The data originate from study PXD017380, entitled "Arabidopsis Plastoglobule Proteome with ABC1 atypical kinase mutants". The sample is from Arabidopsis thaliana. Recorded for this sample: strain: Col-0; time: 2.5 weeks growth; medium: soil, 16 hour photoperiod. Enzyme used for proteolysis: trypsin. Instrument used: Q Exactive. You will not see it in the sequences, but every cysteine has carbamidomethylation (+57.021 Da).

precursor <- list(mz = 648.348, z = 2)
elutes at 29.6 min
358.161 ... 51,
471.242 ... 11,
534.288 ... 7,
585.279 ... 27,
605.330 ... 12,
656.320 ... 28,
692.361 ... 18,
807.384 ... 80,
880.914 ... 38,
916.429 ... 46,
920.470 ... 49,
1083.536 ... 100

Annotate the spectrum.
534.288	y(5)
605.330	y(6) +A
692.361	y(7) +S
807.384	y(8) +D
920.470	y(9) +L
1083.536	y(10) +Y

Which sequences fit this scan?
LVYLDSAATSQK (secure)

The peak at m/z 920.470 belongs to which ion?
At m/z 920.470 the ion is y(9), which denotes the last 9 residues (LDSAATSQK), charge 1+.

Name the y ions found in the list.
y5, y6, y7, y8, y9 and y10.

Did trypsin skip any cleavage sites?
None present.